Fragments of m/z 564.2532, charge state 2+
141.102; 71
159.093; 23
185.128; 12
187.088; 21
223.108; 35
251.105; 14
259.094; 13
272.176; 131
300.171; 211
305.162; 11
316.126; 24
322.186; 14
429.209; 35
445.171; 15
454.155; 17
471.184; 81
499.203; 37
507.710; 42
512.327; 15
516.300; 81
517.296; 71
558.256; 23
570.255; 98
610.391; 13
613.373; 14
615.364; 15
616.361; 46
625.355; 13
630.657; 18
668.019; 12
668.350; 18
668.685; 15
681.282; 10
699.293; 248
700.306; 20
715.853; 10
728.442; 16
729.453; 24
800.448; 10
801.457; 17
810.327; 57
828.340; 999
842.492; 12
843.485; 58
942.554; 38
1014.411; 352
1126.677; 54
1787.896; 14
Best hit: IWEEVC[Methylthio]FR - 0.99
Calculated mass: 1126.4940 Da
Precursor error: -1.9 ppm
Intensity explained: 77%
Cleavages seen: 6 of 7
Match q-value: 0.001
Protein: Ubiquitin carboxyl-terminal hydrolase, putative (Tb09.160.4020, Q38F03)
Precursor neutral mass: 1126.492 Da
Order not shown by the fragments: F7-R8
Ions assigned: 159.09 -> imm(W) | 259.09 -> int EE | 272.18 -> a2 | 300.17 -> b2 | 305.16 -> y2-NH3 | 316.13 -> int WE | 322.19 -> y2 | 429.21 -> b3 | 445.17 -> int WEE | 454.16 -> y3-NH3 | 471.18 -> y3 | 499.20 -> y7-NH3++ | 507.71 -> y7++ | 558.26 -> b4 | 570.26 -> y4 | 681.28 -> y5-H2O | 699.29 -> y5 | 700.31 -> y5 isotope | 810.33 -> y6-H2O | 828.34 -> y6 | 1014.41 -> y7

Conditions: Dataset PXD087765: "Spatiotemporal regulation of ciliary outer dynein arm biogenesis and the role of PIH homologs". The material is from Trypanosoma brucei. Sample conditions: genotype: PIH1D1 RNAi knockdown. Digested with trypsin. MS/MS acquired on TripleTOF 5600.